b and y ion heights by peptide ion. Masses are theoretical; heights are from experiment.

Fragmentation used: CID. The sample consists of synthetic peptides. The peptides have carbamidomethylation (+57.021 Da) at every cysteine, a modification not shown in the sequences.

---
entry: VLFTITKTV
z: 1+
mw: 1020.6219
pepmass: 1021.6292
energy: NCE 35
msms:
- [347.229, 2, "y3"]
- [360.228, 2, "b3"]
- [448.277, 10, "y4"]
- [461.276, 11, "b4"]
- [561.361, 4, "y5"]
- [574.360, 14, "b5"]
- [662.408, 5, "y6"]
- [675.408, 15, "b6"]
- [803.503, 21, "b7"]
- [809.477, 6, "y7"]
- [904.550, 100, "b8"]
- [922.561, 3, "y8"]

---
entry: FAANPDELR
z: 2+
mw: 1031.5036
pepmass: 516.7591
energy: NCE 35
msms:
- [175.119, 4, "y1"]
- [219.113, 28, "b2"]
- [288.203, 11, "y2"]
- [290.150, 10, "b3"]
- [315.166, 10, "y5^2"]
- [372.188, 3, "y6^2"]
- [404.193, 30, "b4"]
- [407.706, 6, "y7^2"]
- [417.246, 6, "y3"]
- [443.225, 5, "y8^2"]
- [501.246, 6, "b5"]
- [532.273, 3, "y4"]
- [616.273, 3, "b6"]
- [629.325, 100, "y5"]
- [743.368, 32, "y6"]
- [745.315, 4, "b7"]
- [814.405, 58, "y7"]
- [858.399, 2, "b8"]
- [885.442, 5, "y8"]

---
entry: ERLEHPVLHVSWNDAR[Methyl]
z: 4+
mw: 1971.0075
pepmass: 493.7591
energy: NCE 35
msms:
- [189.135, 2, "y1"]
- [260.172, 56, "y2"]
- [286.151, 1, "b2"]
- [333.172, 13, "b5^2"]
- [338.164, 4, "y5^2"]
- [371.193, 8, "y9^3"]
- [375.199, 7, "y3"]
- [381.698, 5, "b6^2"]
- [399.235, 2, "b3"]
- [404.228, 8, "b10^3"]
- [431.233, 25, "b7^2"]
- [433.239, 41, "b11^3"]
- [436.567, 50, "y11^3"]
- [482.253, 7, "y12^3"]
- [487.775, 7, "b8^2"]
- [489.242, 4, "y4"]
- [499.744, 1, "y8^2"]
- [525.267, 7, "y13^3"]
- [528.278, 7, "b4"]
- [533.279, 10, "b13^3"]
- [556.304, 77, "b9^2"]
- [562.962, 1, "y14^3"]
- [571.622, 100, "b14^3"]
- [595.301, 2, "b15^3"]
- [605.838, 14, "b10^2"]
- [614.996, 2, "y15^3"]
- [649.354, 10, "b11^2"]
- [654.346, 20, "y11^2"]
- [665.337, 29, "b5"]
- [675.321, 25, "y5"]
- [762.389, 23, "b6"]
- [787.397, 7, "y13^2"]
- [861.458, 2, "b7"]
- [974.542, 4, "b8"]

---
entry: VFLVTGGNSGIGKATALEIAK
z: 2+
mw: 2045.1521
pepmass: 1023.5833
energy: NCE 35
msms:
- [331.234, 5, "y3"]
- [360.228, 12, "b3"]
- [459.297, 7, "b4"]
- [460.277, 12, "y4"]
- [557.845, 3, "y11^2"]
- [560.344, 6, "b5"]
- [573.361, 12, "y5"]
- [586.356, 2, "y12^2"]
- [615.846, 2, "b13^2"]
- [617.366, 3, "b6"]
- [629.872, 2, "y13^2"]
- [644.398, 10, "y6"]
- [651.364, 3, "b14^2"]
- [674.387, 4, "b7"]
- [686.893, 5, "y14^2"]
- [701.888, 5, "b15^2"]
- [715.404, 4, "y15^2"]
- [737.407, 4, "b16^2"]
- [743.915, 20, "y16^2"]
- [745.445, 22, "y7"]
- [788.430, 8, "b8"]
- [794.439, 44, "y17^2"]
- [816.483, 29, "y8"]
- [843.973, 38, "y18^2"]
- [858.470, 16, "b18^2"]
- [875.462, 12, "b9"]
- [900.515, 42, "y19^2"]
- [915.012, 9, "b19^2"]
- [932.484, 8, "b10"]
- [944.578, 15, "y9"]
- [950.531, 11, "b20^2"]
- [974.049, 15, "y20^2"]
- [1001.599, 100, "y10"]
- [1045.568, 13, "b11"]
- [1102.589, 6, "b12"]
- [1114.683, 13, "y11"]
- [1171.704, 34, "y12"]
- [1230.684, 6, "b13"]
- [1258.737, 33, "y13"]
- [1301.721, 21, "b14"]
- [1372.779, 16, "y14"]
- [1402.769, 12, "b15"]
- [1429.801, 26, "y15"]
- [1473.806, 11, "b16"]
- [1486.822, 60, "y16"]
- [1586.890, 14, "b17"]
- [1587.870, 76, "y17"]
- [1686.938, 9, "y18"]
- [1715.933, 19, "b18"]
- [1800.023, 2, "y19"]
- [1829.017, 19, "b19"]
- [1900.054, 7, "b20"]

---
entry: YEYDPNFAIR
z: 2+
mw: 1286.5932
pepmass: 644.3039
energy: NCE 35
msms:
- [288.203, 3, "y2"]
- [293.113, 56, "b2"]
- [359.240, 12, "y3"]
- [416.719, 1, "y7^2"]
- [456.177, 10, "b3"]
- [498.251, 5, "y8^2"]
- [506.309, 3, "y4"]
- [562.772, 1, "y9^2"]
- [571.203, 28, "b4"]
- [620.352, 5, "y5"]
- [668.256, 1, "b5"]
- [717.404, 73, "y6"]
- [782.299, 2, "b6"]
- [832.431, 34, "y7"]
- [929.368, 4, "b7"]
- [995.495, 100, "y8"]
- [1000.405, 2, "b8"]
- [1113.489, 5, "b9"]
- [1124.537, 2, "y9"]

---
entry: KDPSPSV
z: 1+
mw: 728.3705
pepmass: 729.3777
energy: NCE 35
msms:
- [205.118, 1, "y2"]
- [244.129, 5, "b2"]
- [302.171, 94, "y3"]
- [341.182, 9, "b3"]
- [389.203, 14, "y4"]
- [428.214, 52, "b4"]
- [486.256, 100, "y5"]
- [525.267, 7, "b5"]
- [601.283, 35, "y6"]
- [612.299, 14, "b6"]

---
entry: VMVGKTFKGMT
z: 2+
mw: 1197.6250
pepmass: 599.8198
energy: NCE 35
msms:
- [231.116, 28, "b2"]
- [251.106, 2, "y2"]
- [330.185, 7, "b3"]
- [382.212, 7, "b7^2"]
- [387.206, 5, "b4"]
- [406.720, 4, "y7^2"]
- [435.231, 6, "y8^2"]
- [436.222, 8, "y4"]
- [446.260, 1, "b8^2"]
- [474.770, 2, "b9^2"]
- [484.765, 100, "y9^2"]
- [515.301, 7, "b5"]
- [540.291, 54, "b10^2"]
- [550.286, 42, "y10^2"]
- [583.291, 13, "y5"]
- [616.349, 6, "b6"]
- [684.339, 29, "y6"]
- [763.417, 9, "b7"]
- [812.433, 11, "y7"]
- [869.455, 51, "y8"]
- [891.512, 18, "b8"]
- [948.534, 4, "b9"]
- [968.523, 49, "y9"]
- [1079.574, 6, "b10"]
- [1099.564, 2, "y10"]